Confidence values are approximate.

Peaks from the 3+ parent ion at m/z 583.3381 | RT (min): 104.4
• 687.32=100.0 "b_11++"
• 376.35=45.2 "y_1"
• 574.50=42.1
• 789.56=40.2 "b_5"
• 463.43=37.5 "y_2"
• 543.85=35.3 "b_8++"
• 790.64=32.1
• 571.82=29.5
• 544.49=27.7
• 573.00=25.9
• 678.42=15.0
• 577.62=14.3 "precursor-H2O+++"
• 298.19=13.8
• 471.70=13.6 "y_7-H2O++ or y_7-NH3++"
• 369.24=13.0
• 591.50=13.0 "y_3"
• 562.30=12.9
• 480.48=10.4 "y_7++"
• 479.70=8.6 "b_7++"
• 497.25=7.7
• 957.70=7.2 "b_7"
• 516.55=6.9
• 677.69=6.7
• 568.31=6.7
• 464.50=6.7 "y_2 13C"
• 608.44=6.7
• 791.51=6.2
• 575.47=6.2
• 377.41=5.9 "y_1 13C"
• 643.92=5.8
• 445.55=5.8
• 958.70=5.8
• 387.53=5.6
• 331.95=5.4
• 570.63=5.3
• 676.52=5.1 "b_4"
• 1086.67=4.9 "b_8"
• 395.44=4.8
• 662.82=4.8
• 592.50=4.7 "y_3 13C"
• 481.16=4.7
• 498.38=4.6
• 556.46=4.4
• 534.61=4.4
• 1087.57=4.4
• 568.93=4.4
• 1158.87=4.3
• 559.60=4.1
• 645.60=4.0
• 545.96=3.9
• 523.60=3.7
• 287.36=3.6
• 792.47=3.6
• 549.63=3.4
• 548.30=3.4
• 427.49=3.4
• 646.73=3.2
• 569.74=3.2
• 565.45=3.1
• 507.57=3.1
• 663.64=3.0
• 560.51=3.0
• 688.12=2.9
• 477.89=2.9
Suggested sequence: [+229.1629]-VAFELPAEAQSK[+229.1629] (confidence 99%)
Intensity explained: 47%; Bonds covered: 7 of 11; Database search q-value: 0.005; From protein: Pyruvate dehydrogenase E1 component subunit beta, mitochondrial (Pdhb, Q9D051); Location: 208-219; Taxon: Mus musculus; Order not fixed by the main ion series: V1-E4, P6-A7

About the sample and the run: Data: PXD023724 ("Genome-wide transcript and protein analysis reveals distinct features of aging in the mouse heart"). Derived from Mus musculus. Cross-sectional aging study of hearts from genetically diverse Diversity Outbred mice at 6, 12 and 18 months of age, combining transcriptome and TMT proteome data to find age-related changes and genetic loci modulating them. Ten mice of mixed age and sex were labelled per TMT 10-plex batch, and each batch was fractionated. Experimental condition: strain: Diversity Outbred; material: heart; mixed in run: 10 mice of ages 6, 12 and 18 months, both sexes. Proteins were subjected to digestion with trypsin. Spectra were recorded on Orbitrap Fusion using CID fragmentation. MS2 resolution: low (0.5 m/z tolerance).